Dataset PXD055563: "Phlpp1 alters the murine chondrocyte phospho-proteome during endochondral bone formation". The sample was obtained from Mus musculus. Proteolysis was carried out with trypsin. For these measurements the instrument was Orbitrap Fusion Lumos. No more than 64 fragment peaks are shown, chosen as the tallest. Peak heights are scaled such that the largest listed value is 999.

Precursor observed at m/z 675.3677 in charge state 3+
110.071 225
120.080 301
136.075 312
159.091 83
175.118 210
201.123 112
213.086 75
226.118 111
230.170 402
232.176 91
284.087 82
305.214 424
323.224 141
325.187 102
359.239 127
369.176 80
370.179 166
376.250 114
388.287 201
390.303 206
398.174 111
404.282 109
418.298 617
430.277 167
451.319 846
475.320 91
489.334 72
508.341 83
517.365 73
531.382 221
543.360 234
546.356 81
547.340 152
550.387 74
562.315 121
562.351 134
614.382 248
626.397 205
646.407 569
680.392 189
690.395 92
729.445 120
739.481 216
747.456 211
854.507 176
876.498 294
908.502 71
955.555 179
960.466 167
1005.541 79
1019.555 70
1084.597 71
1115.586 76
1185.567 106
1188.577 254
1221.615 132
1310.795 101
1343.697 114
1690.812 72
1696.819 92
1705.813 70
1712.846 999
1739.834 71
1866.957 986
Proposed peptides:
#1 (+304.21)-LLDTEETDLM(+15.99)LAALR (near certain, 99%)
Modified residues: a TMTpro tag on the N-terminus and oxidation on M10
Molecular formula: C81[13C]7H151N19[15N]2O30S
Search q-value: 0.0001
Protein match: Protein unc-45 homolog A (Unc45a, Q99KD5)
Position in protein: 203-217
Species: Mus musculus
Neutral mass: 2023.081 Da
Order taken from the database: T7-D8, A13-L14
Fragment ions: 175.118 -> y1 | 359.239 -> y3 | 430.277 -> y4 | 543.360 -> y5 | 690.395 -> y6 | 1019.555 -> y9 | 418.298 -> b1 | 531.382 -> b2 | 646.407 -> b3 | 747.456 -> b4 | 876.498 -> b5 | 1005.541 -> b6 | 1221.615 -> b8 | 626.397 -> y6-CH4SO | 739.481 -> y7-CH4SO | 854.507 -> y8-CH4SO | 955.555 -> y9-CH4SO | 1084.597 -> y10-CH4SO | 729.445 -> b4-H2O | 390.303 -> a1 | 305.214 -> intact tag